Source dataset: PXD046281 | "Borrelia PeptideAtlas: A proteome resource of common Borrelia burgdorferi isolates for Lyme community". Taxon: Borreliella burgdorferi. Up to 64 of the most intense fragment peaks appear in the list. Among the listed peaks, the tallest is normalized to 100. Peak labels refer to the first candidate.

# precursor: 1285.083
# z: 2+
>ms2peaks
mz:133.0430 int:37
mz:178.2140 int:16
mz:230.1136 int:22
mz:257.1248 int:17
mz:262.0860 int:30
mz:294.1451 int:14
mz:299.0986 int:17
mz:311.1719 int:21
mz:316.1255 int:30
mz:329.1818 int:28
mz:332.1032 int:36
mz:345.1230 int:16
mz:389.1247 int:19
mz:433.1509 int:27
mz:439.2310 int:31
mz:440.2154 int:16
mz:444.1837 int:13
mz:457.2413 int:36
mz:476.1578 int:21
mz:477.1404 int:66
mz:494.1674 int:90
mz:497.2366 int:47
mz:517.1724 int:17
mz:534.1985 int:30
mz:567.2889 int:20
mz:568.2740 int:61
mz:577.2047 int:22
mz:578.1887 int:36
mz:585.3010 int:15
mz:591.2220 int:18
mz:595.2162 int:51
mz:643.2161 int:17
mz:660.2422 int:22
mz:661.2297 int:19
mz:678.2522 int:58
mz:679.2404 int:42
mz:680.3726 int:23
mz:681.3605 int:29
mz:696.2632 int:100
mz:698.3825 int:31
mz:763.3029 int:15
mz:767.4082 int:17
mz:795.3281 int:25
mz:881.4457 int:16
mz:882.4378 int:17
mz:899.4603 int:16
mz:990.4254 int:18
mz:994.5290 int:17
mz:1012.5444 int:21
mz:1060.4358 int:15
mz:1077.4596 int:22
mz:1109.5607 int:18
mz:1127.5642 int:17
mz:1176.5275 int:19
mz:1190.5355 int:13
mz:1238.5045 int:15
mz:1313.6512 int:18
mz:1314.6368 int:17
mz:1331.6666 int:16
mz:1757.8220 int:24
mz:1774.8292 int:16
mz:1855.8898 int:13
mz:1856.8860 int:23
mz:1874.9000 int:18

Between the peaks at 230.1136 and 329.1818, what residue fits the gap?
gap=99.0682; residue=valine (V); residue mass=99.0684

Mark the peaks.
494.1674 is y5; 595.2162 is y6 +T; 696.2632 is y7 +T; 795.3281 is y8 +V; 1238.5045 is y13; 230.1136 is b2 +QT; 329.1818 is b3 +V; 457.2413 is b4 +Q; 585.3010 is b6 +GA; 698.3825 is b7 +L; 899.4603 is b10 +SGG; 1012.5444 is b11 +I; 1127.5642 is b12 +D; 1331.6666 is b14 +GF; 1774.8292 is b19; 316.1255 is y4-H2O; 476.1578 is y5-H2O; 477.1404 is y5-NH3; 577.2047 is y6-H2O; 578.1887 is y6-NH3; 678.2522 is y7-H2O; 679.2404 is y7-NH3; 311.1719 is b3-H2O; 439.2310 is b4-H2O; 440.2154 is b4-NH3; 497.2366 is b5-NH3; 567.2889 is b6-H2O; 568.2740 is b6-NH3; 680.3726 is b7-H2O; 681.3605 is b7-NH3; 767.4082 is b8-H2O; 881.4457 is b10-H2O; 882.4378 is b10-NH3; 994.5290 is b11-H2O; 1109.5607 is b12-H2O; 1313.6512 is b14-H2O; 1314.6368 is b14-NH3; 1757.8220 is b19-NH3; 1855.8898 is b20-H2O; 1856.8860 is b20-NH3; 257.1248 is int(QGA); 262.0860 is int(TC(cam)); 332.1032 is int(C(cam)GN); 389.1247 is int(C(cam)GNG); 433.1509 is int(TC(cam)GN); 133.0430 is immonium C(cam)

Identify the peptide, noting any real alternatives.
QTVQGALSGGIDGFGSNNAVTTC(cam)GNGS [almost certain, 99%]

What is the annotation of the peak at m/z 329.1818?
At m/z 329.1818 the ion is b3, which denotes the first 3 residues (QTV), charge 1+.